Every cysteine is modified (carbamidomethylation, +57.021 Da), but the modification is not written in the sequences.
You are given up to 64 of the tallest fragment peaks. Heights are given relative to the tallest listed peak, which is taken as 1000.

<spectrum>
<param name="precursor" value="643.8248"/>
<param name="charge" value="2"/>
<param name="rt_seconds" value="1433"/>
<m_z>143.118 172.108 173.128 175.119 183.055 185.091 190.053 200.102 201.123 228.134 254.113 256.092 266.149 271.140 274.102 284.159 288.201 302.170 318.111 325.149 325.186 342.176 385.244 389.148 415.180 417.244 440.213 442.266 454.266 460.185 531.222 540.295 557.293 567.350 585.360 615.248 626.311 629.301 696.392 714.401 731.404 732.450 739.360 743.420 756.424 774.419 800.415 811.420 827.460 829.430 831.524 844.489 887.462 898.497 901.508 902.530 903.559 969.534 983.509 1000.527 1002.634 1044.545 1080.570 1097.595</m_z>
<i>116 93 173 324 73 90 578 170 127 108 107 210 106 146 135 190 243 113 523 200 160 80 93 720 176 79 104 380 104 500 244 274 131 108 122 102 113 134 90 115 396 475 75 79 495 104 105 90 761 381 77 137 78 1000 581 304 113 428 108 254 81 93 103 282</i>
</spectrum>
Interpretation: [Acetyl]-M[Oxidation]QAAALPEEIR
Conf.: near certain, 99%
Elemental formula: C54H91N15O19S
Monoisotopic mass: 1285.6336 Da
Mass error: +1.1 ppm
Organism: Homo sapiens
Fragment matches: 175.119: y1, 288.201: y2, 417.244: y3, 756.424: y6, 827.460: y7, 898.497: y8, 969.534: y9, 1097.595: y10, 190.053: b1, 318.111: b2, 389.148: b3, 460.185: b4, 531.222: b5, 626.311: y5-17, 1080.570: y10-17, 540.295: y10-18(2+), 254.113: b2-64, 325.149: b3-64, 172.108: int QA-28, 200.102: int QA, 271.140: int QAA, 342.176: int QAAA

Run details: Taxonomy: Homo sapiens. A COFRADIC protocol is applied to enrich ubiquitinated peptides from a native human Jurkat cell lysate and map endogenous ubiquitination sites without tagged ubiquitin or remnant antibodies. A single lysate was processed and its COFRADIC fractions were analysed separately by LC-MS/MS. Sample details: run type: fraction series; strain: Jurkat; material: cell lysate; extract: ubiquitinated peptides (COFRADIC enrichment); method: Q Exactive. The sample was digested using trypsin. Fragmentation method: HCD.